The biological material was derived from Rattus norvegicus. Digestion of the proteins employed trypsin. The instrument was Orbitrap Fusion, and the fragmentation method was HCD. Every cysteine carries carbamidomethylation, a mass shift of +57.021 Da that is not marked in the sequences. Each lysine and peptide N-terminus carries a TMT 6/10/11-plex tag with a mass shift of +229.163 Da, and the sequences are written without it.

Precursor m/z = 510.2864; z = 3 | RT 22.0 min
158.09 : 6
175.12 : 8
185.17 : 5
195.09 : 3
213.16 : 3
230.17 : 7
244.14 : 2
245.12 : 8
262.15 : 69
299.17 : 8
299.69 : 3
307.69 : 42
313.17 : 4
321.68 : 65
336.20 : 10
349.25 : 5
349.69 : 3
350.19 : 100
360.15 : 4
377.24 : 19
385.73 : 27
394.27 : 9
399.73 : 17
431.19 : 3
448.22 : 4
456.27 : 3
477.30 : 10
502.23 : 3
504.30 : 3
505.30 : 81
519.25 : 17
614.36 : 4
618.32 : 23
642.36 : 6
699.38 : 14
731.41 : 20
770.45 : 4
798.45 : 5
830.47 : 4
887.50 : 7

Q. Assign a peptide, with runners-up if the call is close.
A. FQHGVIVAADSR (confidence 0.99)

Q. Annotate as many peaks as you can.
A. {"y1-NH3": 158.09, "y1": 175.12, "internal VI-CO": 185.17, "internal HG": 195.09, "internal VI": 213.16, "cleaved tag": 230.17, "y2-H2O": 244.14, "y2-NH3": 245.12, "y2": 262.15, "b3-NH3++": 313.17, "b3++": 321.68, "a1": 349.25, "b4++": 350.19, "y3-NH3": 360.15, "b1": 377.24, "b5++": 399.73, "y4-NH3": 431.19, "y4": 448.22, "b6++": 456.27, "a2": 477.30, "y5-NH3": 502.23, "b2": 505.30, "y5": 519.25, "a3": 614.36, "y6": 618.32, "b3": 642.36, "b4": 699.38, "y7": 731.41, "a5": 770.45, "b5": 798.45, "y8": 830.47, "y9": 887.50}

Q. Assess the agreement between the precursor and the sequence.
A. The m/z calculates to 510.2860, so the error is +0.9 ppm.

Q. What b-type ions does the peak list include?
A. b1, b2, b3, b4, b5 and b6.